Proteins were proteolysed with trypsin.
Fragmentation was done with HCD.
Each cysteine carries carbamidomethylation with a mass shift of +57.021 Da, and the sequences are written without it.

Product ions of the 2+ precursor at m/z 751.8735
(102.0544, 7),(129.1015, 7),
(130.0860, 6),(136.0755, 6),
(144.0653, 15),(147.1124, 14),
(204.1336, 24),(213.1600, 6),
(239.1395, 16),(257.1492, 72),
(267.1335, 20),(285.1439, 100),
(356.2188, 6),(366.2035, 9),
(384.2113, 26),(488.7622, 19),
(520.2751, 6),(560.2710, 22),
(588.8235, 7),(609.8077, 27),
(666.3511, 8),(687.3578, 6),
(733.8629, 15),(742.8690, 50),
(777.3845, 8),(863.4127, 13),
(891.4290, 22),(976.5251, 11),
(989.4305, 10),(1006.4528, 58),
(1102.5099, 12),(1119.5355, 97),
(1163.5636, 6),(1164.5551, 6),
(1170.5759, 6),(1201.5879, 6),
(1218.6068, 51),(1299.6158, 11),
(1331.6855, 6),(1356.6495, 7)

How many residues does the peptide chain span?
It contains 13 residues.

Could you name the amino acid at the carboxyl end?
K, that is, lysine.

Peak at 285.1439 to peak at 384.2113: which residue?
The difference is 99.0674, which corresponds to valine (V), residue mass 99.0684.

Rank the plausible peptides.
(ac)-ELVLDNSRSNEGK
Assignment confidence: 99%
Next best: none in contention

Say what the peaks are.
285.14 is b(2); 1119.54 is y(10); 257.15 is a(2); 1006.45 is y(9); 1218.61 is y(11); 742.87 is precursor-H2O++; 609.81 is y(11)++; 384.21 is b(3); 204.13 is y(2); 560.27 is y(10)++; 891.43 is y(8); 267.13 is b(2)-H2O; 144.07 is a(1); 147.11 is y(1); 1102.51 is y(10)-NH3; 1299.62 is b(11); 989.43 is y(9)-NH3; 366.20 is b(3)-H2O; 666.35 is y(12)++; 777.38 is y(7); 129.10 is y(1)-H2O; 1356.65 is b(12); 102.05 is imm E; 1170.58 is b(10); 213.16 is int LV; 356.22 is a(3); 1331.69 is y(12); 130.09 is y(1)-NH3; 1201.59 is y(11)-NH3

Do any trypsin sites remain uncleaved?
1, namely after R8.

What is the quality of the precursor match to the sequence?
theoretical_mz=751.8759; error=-3.2 ppm.

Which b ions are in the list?
b2, b3, b10, b11 and b12.

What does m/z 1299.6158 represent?
m/z 1299.6158 represents b(11), namely the first 11 residues (ELVLDNSRSNE), charge 1+.